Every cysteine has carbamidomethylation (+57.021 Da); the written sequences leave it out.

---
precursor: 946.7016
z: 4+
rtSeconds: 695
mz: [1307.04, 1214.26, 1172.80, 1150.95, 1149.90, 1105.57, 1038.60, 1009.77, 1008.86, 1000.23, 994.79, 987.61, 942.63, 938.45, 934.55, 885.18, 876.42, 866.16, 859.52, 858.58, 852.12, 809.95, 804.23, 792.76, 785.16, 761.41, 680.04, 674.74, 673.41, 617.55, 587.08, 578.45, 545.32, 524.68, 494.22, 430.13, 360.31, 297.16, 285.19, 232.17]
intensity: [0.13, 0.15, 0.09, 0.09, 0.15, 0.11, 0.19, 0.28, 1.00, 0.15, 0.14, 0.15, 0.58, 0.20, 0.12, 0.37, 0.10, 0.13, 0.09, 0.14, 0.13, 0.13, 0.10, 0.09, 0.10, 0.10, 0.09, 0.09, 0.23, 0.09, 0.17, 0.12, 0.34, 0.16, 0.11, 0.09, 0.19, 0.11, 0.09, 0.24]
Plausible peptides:
1. QRPQPGQQQGQQGQRGQQPGQQGEGQEGQQGQQGR - 99%
Chemical formula: C148H239N61O57
Theoretical neutral mass: 3782.7678 Da
Precursor mass error: +2.5 ppm
Matched intensity: 62%
Bonds covered: 14 of 34
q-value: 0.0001
Protein: TIGR02302 family protein (TK0001_4468, A0A2N9AUZ5)
Order not fixed by the main ion series: Q1-R2, P3-G10, Q12-R15, G16-Q18, P19-Q21, G23-E24, G25-Q26, G28-Q29, G31-Q32, G34-R35
Explained peaks: 232.17 is y2, 360.31 is y3, 545.32 is y5, 673.41 is y6, 858.58 is y8, 987.61 is y9, 494.22 is y9^2+, 587.08 is y11^2+, 680.04 is y13^2+, 885.18 is y17^2+, 285.19 is b2, 1105.57 is b10, 617.55 is b11^2+, 852.12 is b15^2+, 1008.86 is b18^2+, 1149.90 is b21^2+, 1307.04 is b24^2+, 942.63 is p-H2O^4+, 859.52 is y8 13C

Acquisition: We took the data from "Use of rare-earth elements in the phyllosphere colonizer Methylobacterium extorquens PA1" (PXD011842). Derived from Methylorubrum extorquens PA1. Protease for the digest: trypsin. Measured on Orbitrap Fusion (HCD). Fragment tolerance: 0.5 m/z.